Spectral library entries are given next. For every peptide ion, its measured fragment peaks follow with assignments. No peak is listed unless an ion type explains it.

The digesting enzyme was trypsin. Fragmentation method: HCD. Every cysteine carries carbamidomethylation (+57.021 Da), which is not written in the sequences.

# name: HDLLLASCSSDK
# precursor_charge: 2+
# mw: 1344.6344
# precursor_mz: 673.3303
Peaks
147.113 88 = y1
253.094 100 = b2
366.176 31 = b3
479.260 29 = b4
664.321 75 = parent-H2O++
683.277 23 = y6
867.393 40 = y8
1093.559 27 = y10
1208.583 46 = y11
//
Estimated confidence: 0.99

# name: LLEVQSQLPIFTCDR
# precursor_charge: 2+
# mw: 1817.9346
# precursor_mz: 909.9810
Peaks
175.119 29 = y1
199.181 69 = a2
227.175 85 = b2
243.134 17 = int LE
356.217 62 = b3
427.290 13 = a4
455.290 17 = b4
551.225 22 = y4
698.289 22 = y5
1021.511 61 = y8
1149.580 33 = y9
1236.600 100 = y10
1347.638 18 = y11-NH3
1364.670 69 = y11
1463.745 22 = y12
1464.740 26 = y12 M+1
//
Estimated confidence: 0.99

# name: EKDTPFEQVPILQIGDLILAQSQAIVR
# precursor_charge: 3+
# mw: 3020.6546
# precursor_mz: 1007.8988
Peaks
211.145 23 = int PI
228.135 10 = int QV
242.151 18 = int LQ
274.188 14 = y2
286.140 9 = b5++
324.228 11 = int PIL
414.196 10 = int QIGD
452.289 21 = int PILQ
458.311 15 = y4
502.228 10 = int PFEQ
601.297 10 = int PFEQV
673.402 35 = y6
763.400 15 = b13++
801.461 53 = y7
872.497 96 = y8
905.965 10 = b16++
906.467 14 = b16++ M+1
985.581 100 = y9
1056.499 16 = b9-H2O
1074.513 35 = b9
1098.666 40 = y10
1211.754 10 = y11
1284.644 15 = b11
1326.773 13 = y12
1383.797 42 = y13
1397.739 17 = b12
1496.887 14 = y14
//
Estimated confidence: 0.99

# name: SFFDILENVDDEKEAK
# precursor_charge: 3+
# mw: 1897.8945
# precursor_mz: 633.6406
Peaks
200.141 6 = y2-H2O
201.124 21 = y2-NH3
207.113 100 = a2
215.141 7 = int LE-CO
218.151 8 = y2
229.119 9 = int DI
235.108 26 = b2
243.135 7 = int LE
263.103 15 = int FD
357.177 5 = int LEN
376.189 10 = int FDI
588.776 5 = y10++
604.334 7 = y5
645.315 9 = y11++
719.352 6 = y6
834.384 15 = y7
933.457 6 = y8
1047.503 19 = y9
1159.510 6 = y10-NH3
1176.532 18 = y10
1289.626 12 = y11
//
Estimated confidence: 0.99

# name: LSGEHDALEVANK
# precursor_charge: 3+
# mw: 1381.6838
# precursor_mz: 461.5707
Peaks
147.113 50 = y1
173.129 65 = a2
201.123 23 = b2
244.129 26 = y2-NH3
253.094 23 = int HD
261.158 71 = y2
306.120 13 = int GEH-H2O
315.170 17 = y3-NH3
324.133 16 = int GEH
332.196 53 = y3
411.163 26 = int SGEH
431.263 45 = y4
498.761 44 = y9++
560.312 25 = y5
591.794 33 = y11++
635.310 100 = y12++
673.386 18 = y6
710.312 45 = b7
744.428 19 = y7
859.456 36 = y8
//
Estimated confidence: 0.99